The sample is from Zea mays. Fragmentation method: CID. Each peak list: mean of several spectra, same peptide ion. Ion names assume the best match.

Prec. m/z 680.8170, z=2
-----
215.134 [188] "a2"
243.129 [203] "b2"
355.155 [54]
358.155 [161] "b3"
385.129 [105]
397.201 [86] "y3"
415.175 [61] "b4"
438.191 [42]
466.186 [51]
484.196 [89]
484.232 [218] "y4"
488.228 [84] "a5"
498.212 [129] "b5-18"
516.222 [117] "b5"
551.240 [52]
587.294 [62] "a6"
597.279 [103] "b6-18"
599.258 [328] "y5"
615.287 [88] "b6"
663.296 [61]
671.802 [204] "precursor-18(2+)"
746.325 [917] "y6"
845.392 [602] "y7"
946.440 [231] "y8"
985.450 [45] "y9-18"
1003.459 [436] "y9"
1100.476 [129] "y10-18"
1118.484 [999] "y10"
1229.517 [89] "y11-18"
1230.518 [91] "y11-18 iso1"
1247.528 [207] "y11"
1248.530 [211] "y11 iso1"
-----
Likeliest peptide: LEDGTVFDSSYK
Probability correct: 0.99
PTMs: none; Elemental formula: C60H89N13O23; Share of listed intensity explained: 93%